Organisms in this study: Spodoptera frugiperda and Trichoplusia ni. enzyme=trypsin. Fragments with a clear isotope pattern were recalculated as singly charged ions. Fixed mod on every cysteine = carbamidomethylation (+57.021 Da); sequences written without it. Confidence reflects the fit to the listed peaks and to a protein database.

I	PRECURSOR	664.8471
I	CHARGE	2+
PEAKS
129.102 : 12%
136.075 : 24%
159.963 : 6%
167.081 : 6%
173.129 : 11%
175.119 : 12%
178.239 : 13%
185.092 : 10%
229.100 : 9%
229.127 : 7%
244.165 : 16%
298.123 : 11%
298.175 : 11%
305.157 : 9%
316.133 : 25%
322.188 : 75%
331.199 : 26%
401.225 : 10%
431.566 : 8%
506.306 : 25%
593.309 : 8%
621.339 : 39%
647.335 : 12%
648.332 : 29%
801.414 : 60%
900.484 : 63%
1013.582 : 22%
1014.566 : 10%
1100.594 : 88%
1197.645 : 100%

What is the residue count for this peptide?
The peptide is 12 residues long.

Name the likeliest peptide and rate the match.
MPSLVNVQESPK (0.99)

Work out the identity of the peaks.
y11 = 1197.645, y10 = 1100.594, y8 = 900.484, y7 = 801.414, y3 = 331.199, b3 = 316.133, y2 = 244.165, y1-H2O = 129.102, internal PSL = 298.175, b3-H2O = 298.123, internal PS = 185.092, b2 = 229.100, internal PS-H2O = 167.081

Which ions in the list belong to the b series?
b2 and b3.